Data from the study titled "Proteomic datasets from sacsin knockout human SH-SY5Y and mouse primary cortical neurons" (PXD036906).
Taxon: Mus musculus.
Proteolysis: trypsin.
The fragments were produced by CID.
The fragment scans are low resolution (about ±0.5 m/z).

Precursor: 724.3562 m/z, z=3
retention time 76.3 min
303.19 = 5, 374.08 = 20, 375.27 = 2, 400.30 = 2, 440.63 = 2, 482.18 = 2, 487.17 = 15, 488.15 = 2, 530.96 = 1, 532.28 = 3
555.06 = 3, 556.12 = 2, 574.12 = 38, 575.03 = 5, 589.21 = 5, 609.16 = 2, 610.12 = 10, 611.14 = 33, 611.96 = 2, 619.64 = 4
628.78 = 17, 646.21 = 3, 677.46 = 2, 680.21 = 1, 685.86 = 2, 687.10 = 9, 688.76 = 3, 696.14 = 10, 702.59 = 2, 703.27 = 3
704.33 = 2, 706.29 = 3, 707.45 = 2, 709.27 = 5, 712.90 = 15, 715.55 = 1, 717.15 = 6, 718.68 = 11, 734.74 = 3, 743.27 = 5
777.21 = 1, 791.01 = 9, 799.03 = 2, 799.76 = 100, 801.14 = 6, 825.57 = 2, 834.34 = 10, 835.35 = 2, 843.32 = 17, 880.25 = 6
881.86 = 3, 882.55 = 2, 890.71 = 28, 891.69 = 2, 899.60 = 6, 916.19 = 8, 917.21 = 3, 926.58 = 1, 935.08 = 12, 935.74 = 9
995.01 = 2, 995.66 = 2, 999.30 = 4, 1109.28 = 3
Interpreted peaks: 619.64 (y9(2+)), 799.76 (y12(2+)), 791.01 (y12-H2O(2+)), 718.68 (p-H2O(3+))
Sequence: (+229.16)-SAANETMQDIESSDSK(+229.16) - 0.85
Calculated mass: 2170.0465 Da
Bonds covered: 2 of 15
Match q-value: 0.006
Protein match: Glutamine and serine-rich protein 1 (Qser1, A0A338P6K9)
Neutral mass: 2170.047 Da